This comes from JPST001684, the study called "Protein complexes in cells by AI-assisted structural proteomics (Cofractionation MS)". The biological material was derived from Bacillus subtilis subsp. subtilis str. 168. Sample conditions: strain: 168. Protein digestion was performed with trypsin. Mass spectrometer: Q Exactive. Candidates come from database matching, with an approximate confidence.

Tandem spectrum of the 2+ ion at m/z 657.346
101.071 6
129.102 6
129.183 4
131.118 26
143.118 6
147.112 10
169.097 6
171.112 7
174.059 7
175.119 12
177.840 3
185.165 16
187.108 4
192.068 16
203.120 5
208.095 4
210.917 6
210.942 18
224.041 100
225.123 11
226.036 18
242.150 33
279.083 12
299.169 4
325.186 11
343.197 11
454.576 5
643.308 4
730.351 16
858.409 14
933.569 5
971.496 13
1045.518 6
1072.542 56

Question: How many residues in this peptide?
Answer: 11 amino acid residues.

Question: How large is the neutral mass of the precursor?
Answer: Subtract 1.00728 from the m/z and multiply the result by 2: 1312.677 Da.

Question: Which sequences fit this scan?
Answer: IQTLQSSYAFR
Probability correct: 99%

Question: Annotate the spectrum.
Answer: 1072.54 -> y9, 242.15 -> b2, 730.35 -> y6, 858.41 -> y7, 971.50 -> y8, 175.12 -> y1, 225.12 -> b2-NH3, 325.19 -> b3-H2O, 343.20 -> b3, 101.07 -> Q immonium

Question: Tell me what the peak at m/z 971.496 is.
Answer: The m/z 971.496 peak is y8, meaning the last 8 residues (LQSSYAFR), charge 1+.

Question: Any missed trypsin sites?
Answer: No missed sites.